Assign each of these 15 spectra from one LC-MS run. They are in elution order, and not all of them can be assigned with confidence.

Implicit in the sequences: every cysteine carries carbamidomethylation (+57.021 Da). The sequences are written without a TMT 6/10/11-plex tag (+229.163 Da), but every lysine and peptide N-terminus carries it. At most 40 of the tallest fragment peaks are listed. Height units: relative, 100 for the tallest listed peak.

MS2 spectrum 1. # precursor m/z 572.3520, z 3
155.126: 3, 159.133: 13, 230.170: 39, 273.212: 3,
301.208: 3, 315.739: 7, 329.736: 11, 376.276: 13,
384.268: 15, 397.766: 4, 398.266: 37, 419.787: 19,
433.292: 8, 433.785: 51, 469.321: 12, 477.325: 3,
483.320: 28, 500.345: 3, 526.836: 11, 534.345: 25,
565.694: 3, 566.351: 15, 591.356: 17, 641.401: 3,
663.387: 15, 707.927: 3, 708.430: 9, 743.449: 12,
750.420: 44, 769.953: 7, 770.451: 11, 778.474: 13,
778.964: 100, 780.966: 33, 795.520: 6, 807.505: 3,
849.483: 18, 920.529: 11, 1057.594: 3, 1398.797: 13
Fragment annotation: 230.170 tag ion | 273.212 a1 | 301.208 b1 | 329.736 b2 2+ | 376.276 y1 | 398.266 b3 2+ | 433.785 b4 2+ | 477.325 y2 | 483.320 b5 2+ | 526.836 b6 2+ | 534.345 y3 | 566.351 prec-H2O 3+ | 591.356 b7 2+ | 663.387 y4 | 707.927 y9 2+ | 750.420 y5 | 795.520 b3 | 849.483 y6 | 920.529 y7 | 1057.594 y8
First choice: AKHAVSEGTK
Posterior probability: 99%
Close rivals: -
Modifications: only the fixed ones | Molecular formula: C67[13C]12H134N17[15N]3O21 | Calculated monoisotopic mass: 1714.0346 Da

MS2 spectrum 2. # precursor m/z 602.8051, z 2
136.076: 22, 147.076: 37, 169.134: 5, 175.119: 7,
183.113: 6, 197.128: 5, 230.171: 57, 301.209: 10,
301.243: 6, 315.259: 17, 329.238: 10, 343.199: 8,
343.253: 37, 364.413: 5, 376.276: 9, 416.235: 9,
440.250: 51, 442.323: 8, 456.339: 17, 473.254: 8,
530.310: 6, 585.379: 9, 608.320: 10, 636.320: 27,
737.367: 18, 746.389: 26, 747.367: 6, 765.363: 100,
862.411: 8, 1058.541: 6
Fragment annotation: 136.076 imm(Y) | 147.076 y1 | 169.134 int PV-CO | 197.128 int PV | 230.171 tag ion | 301.209 b1 | 343.199 y3 | 416.235 b2 | 440.250 y4 | 473.254 b3 | 636.320 b4 | 737.367 a5 | 765.363 b5 | 862.411 b6 | 1058.541 b8
First choice: ADGYEPPVQ
Posterior probability: 99%
Close rivals: -
Modifications: only the fixed ones | Molecular formula: C51[13C]4H82N11[15N]O18 | Calculated monoisotopic mass: 1203.5975 Da

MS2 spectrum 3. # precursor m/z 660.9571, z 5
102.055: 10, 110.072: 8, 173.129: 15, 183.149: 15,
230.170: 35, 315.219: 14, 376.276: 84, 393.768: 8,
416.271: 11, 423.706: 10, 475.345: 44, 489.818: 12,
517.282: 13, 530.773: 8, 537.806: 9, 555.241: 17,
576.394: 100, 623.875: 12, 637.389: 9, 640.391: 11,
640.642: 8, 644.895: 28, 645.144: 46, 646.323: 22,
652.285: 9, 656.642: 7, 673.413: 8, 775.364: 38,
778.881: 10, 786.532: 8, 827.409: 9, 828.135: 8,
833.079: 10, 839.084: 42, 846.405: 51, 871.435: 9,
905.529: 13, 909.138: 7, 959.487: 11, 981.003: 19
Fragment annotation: 102.055 imm(E) | 110.072 imm(H) | 230.170 tag ion | 376.276 y1 | 393.768 y5 2+ | 475.345 y2 | 517.282 b3 | 555.241 int PPGSSE | 576.394 y3 | 646.323 b4 | 775.364 b5 | 786.532 y5 | 839.084 b20 3+ | 846.405 b6 | 871.435 b21 3+ | 909.138 b22 3+ | 959.487 b7 | 981.003 b14 2+
First choice: SEAEEAITSFN(+0.98)GHKPPGSSEPITVK
Posterior probability: 85%
Close rivals: -
Modifications: deamidation on N11 | Molecular formula: C137[13C]12H237N32[15N]3O48 | Calculated monoisotopic mass: 3299.7494 Da | Species: Mus musculus

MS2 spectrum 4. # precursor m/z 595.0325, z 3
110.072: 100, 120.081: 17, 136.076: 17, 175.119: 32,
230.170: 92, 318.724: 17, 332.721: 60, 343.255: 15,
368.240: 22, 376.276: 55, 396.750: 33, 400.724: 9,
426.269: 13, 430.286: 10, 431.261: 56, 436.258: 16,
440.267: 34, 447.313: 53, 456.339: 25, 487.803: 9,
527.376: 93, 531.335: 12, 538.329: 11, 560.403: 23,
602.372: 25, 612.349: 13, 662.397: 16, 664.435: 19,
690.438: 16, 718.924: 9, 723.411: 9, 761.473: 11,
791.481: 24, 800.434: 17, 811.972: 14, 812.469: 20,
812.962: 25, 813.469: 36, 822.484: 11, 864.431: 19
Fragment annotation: no ion series assigned
First choice: none found

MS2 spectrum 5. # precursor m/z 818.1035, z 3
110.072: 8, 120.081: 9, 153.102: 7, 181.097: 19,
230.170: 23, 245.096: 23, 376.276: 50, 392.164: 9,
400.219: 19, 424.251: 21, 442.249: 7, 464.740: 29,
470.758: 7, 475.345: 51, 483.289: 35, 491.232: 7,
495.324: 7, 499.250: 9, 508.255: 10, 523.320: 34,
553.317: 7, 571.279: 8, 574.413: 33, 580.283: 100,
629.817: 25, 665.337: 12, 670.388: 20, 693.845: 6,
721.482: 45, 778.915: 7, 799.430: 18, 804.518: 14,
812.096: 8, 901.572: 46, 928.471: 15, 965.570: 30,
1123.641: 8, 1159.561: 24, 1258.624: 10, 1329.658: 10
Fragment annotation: no ion series assigned
First choice: unassigned

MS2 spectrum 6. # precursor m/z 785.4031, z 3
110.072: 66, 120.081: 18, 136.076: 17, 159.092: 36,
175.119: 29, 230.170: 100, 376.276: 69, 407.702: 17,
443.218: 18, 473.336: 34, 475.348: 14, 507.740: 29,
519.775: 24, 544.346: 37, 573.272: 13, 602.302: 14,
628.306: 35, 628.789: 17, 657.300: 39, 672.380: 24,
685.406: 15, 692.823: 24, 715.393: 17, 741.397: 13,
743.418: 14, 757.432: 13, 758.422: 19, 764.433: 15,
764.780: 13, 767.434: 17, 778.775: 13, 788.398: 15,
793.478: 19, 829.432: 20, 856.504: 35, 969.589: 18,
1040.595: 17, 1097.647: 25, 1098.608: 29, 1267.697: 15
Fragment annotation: 110.072 imm(H) | 159.092 imm(W) | 175.119 y1 | 230.170 tag ion | 407.702 b4 2+ | 443.218 b5 2+ | 507.740 b6 2+ | 628.306 b3 | 628.789 b9 2+ | 657.300 b10 2+ | 672.380 y6 | 692.823 b11 2+ | 856.504 y8 | 969.589 y9 | 1097.647 y11
First choice: CTHWAEGGQGALALAQAVQR picked at isotope +1
Posterior probability: 60%
Close rivals: -

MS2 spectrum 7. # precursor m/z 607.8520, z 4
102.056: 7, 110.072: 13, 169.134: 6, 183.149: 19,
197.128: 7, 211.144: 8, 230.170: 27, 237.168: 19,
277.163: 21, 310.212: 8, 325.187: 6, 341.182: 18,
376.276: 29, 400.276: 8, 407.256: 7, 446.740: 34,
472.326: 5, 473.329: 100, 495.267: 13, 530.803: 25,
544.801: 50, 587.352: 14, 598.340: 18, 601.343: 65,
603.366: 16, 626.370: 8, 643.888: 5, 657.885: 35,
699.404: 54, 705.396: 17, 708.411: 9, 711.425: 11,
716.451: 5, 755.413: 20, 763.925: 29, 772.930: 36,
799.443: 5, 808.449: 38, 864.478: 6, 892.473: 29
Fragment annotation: no ion series assigned
First choice: no reliable match

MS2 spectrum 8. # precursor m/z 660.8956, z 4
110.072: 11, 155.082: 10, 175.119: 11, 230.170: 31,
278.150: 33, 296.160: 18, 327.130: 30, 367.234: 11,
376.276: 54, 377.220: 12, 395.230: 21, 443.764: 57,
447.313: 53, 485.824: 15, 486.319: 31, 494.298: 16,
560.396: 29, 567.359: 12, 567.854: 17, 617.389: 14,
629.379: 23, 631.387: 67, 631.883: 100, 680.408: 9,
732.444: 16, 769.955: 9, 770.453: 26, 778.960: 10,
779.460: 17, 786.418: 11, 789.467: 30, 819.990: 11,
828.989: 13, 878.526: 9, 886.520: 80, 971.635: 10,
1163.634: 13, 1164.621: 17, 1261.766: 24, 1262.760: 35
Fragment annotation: 155.082 int PG | 230.170 tag ion | 278.150 int PPT-H2O | 296.160 int PPT | 327.130 int PGGD | 376.276 y1 | 395.230 int PPTV | 443.764 y7 2+ | 447.313 y2 | 485.824 b5 2+ | 494.298 int PPTVV | 560.396 y3 | 567.359 b6 2+ | 631.387 b7 2+ | 631.883 b7 2+ isotope | 732.444 y5 | 769.955 b10-H2O 2+ | 770.453 b10-NH3 2+ | 778.960 b10 2+ | 779.460 b10 2+ isotope | 789.467 y6 | 819.990 b11-NH3 2+ | 886.520 y7 | 1261.766 b7 | 1262.760 b7 isotope
First choice: KVGINYQPPTVVPGGDLAK
Posterior probability: 99%
Close rivals: -
Modifications: only the fixed ones | Molecular formula: C113[13C]12H205N26[15N]3O32 | Calculated monoisotopic mass: 2639.5619 Da

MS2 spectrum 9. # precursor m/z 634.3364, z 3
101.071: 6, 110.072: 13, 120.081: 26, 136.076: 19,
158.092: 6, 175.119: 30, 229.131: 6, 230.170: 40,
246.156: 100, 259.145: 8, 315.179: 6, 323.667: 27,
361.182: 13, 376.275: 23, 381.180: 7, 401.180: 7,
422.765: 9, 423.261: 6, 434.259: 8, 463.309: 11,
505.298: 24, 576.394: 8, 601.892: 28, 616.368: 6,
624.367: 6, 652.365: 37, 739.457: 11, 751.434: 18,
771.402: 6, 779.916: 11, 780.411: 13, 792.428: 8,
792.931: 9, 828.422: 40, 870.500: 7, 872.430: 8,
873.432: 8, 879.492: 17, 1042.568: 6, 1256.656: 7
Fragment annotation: 101.071 imm(Q) | 120.081 imm(F) | 136.076 imm(Y) | 158.092 y1-NH3 | 175.119 y1 | 229.131 y2-NH3 | 230.170 tag ion | 246.156 y2 | 259.145 y4 2+ | 323.667 y5 2+ | 361.182 y3 | 401.180 int ERN(+0.98) | 434.259 b2 | 505.298 b3 | 624.367 a4 | 652.365 b4 | 751.434 b5 | 828.422 b12 2+ | 879.492 b6
First choice: GFAFVQYVNERN(+0.98)AR
Posterior probability: 99%
Close rivals: -
Modifications: deamidation on N12 | Molecular formula: C83[13C]4H130N23[15N]O24 | Calculated monoisotopic mass: 1899.9794 Da | Species: Mus musculus

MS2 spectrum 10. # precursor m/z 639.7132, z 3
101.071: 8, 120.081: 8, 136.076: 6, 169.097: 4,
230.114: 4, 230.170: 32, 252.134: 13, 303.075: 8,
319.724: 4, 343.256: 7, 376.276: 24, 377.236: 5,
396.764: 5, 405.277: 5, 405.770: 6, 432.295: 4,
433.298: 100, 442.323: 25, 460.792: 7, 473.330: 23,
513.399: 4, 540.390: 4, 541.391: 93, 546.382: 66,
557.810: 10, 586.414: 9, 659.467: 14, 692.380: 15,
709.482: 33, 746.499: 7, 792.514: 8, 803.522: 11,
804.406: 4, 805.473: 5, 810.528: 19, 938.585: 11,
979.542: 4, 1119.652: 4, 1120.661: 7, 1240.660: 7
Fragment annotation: no ion series assigned
First choice: unidentified

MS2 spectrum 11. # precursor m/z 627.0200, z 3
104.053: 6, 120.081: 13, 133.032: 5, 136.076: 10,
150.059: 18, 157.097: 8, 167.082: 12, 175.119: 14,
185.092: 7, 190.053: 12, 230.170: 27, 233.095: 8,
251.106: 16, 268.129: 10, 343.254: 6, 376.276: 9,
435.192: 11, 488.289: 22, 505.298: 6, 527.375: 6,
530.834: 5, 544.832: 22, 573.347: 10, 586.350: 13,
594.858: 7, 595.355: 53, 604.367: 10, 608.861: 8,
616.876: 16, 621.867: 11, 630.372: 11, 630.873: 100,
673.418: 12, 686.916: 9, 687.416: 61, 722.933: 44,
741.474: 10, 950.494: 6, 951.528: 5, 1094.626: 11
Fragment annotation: 104.053 imm(M) | 150.059 y1 | 157.097 int PS-CO | 167.082 int PS-H2O | 185.092 int PS | 230.170 tag ion | 233.095 y2-H2O | 251.106 y2 | 435.192 y4 | 488.289 b4 2+ | 544.832 b5 2+ | 586.350 b6-H2O 2+ | 595.355 b6 2+ | 621.867 b7-H2O 2+ | 630.873 b7 2+ | 687.416 b8 2+ | 722.933 b9 2+
First choice: MQKEITALAPSTM
Posterior probability: 99%
Close rivals: -
Modifications: only the fixed ones | Molecular formula: C76[13C]8H145N17[15N]2O24S2 | Calculated monoisotopic mass: 1878.0360 Da

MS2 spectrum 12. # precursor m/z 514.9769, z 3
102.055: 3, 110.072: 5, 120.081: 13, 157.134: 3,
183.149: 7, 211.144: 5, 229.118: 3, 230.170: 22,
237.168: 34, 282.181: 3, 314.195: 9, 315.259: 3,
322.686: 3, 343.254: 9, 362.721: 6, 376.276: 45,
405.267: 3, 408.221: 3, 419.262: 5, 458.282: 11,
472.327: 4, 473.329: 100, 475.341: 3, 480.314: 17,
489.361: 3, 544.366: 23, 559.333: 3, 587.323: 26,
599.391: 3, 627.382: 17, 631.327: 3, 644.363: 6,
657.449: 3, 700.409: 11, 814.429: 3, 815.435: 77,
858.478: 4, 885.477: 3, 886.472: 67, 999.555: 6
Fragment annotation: 102.055 imm(E) | 229.118 int LD | 230.170 tag ion | 237.168 y2 2+ | 282.181 int IAP | 315.259 a1 | 343.254 b1 | 376.276 y1 | 458.282 b2 | 473.329 y2 | 544.366 y3 | 559.333 a3 | 587.323 b3 | 657.449 y4 | 700.409 b4 | 815.435 b5 | 858.478 a6 | 886.472 b6 | 999.555 b7
First choice: IDELDAIAPK
Posterior probability: 99%
Close rivals: -
Modifications: only the fixed ones | Molecular formula: C64[13C]8H121N13[15N]2O21 | Calculated monoisotopic mass: 1541.9071 Da | Species: Mus musculus

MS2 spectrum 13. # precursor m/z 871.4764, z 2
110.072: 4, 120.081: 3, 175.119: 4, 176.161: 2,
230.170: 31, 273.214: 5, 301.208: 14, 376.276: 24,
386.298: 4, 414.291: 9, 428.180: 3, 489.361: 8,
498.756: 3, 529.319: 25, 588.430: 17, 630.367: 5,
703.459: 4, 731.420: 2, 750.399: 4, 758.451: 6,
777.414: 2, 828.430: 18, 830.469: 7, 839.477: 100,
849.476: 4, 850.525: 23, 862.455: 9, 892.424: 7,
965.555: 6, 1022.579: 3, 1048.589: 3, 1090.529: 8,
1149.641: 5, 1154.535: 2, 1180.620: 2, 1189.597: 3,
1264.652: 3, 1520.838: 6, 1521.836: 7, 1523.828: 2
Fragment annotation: 120.081 imm(F) | 230.170 tag ion | 273.214 a1 | 301.208 b1 | 376.276 y1 | 386.298 a2 | 414.291 b2 | 489.361 y2 | 529.319 b3 | 588.430 y3 | 630.367 b4 | 703.459 y4 | 828.430 b6-CH4SO | 839.477 prec-CH4SO 2+ | 850.525 y5 | 892.424 b6 | 965.555 y6 | 1048.589 y7-CH4SO | 1090.529 b8-CH4SO | 1149.641 y8-CH4SO | 1154.535 b8 | 1189.597 b9-CH4SO
First choice: ALDTM(+15.99)N(+0.98)FDVIK
Posterior probability: 99%
Close rivals: -
Modifications: oxidation on M5 and deamidation on N6 | Molecular formula: C72[13C]8H130N14[15N]2O24S | Calculated monoisotopic mass: 1740.9374 Da

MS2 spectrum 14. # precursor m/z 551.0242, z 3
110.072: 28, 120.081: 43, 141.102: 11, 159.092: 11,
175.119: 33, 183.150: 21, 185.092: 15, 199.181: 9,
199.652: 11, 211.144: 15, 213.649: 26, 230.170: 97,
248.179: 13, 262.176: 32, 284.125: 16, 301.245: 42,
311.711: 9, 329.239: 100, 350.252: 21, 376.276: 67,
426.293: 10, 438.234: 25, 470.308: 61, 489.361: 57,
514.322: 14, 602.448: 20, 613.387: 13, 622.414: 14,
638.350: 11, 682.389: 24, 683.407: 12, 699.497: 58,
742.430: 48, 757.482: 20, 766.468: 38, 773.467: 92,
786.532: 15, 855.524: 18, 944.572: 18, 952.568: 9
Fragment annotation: no ion series assigned
First choice: no reliable match

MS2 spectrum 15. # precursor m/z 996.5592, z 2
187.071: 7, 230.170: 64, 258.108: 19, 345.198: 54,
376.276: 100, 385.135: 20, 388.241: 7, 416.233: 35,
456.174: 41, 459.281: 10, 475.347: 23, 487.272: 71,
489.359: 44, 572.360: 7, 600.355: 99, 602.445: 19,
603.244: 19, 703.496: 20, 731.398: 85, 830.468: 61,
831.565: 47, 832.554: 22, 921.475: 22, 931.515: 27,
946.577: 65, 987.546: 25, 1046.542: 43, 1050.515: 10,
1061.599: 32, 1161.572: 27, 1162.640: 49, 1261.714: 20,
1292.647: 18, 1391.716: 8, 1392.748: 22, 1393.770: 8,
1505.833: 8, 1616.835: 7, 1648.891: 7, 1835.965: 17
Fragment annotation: 230.170 tag ion | 345.198 b1 | 376.276 y1 | 388.241 a2 | 416.233 b2 | 459.281 a3 | 487.272 b3 | 489.359 y2 | 572.360 a4 | 600.355 b4 | 602.445 y3 | 703.496 y4 | 731.398 b5 | 830.468 b6 | 831.565 y6 | 931.515 b7 | 946.577 y7 | 987.546 prec-H2O 2+ | 1046.542 b8 | 1061.599 y8 | 1161.572 b9 | 1162.640 y9 | 1261.714 y10 | 1392.748 y11 | 1505.833 y12 | 1616.835 b14
First choice: DAALMVTN(+0.98)DGATILK
Posterior probability: 99%
Close rivals: -
Modifications: deamidation on N8 | Molecular formula: C81[13C]8H152N18[15N]2O28S | Calculated monoisotopic mass: 1991.1015 Da | Species: Mus musculus

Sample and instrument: Taxon: Mus musculus. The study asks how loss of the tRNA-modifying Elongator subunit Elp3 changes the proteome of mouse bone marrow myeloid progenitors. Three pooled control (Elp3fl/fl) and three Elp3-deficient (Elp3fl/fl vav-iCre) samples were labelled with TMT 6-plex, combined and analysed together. Experimental condition: material: bone marrow myeloid progenitor cells (Lineage- Sca1- Kit+); genotypes mixed: control (Elp3 floxed) and Elp3-deficient (Elp3 floxed vav-iCre), 3 each. Protease for the digest: trypsin. The instrument used was Q Exactive.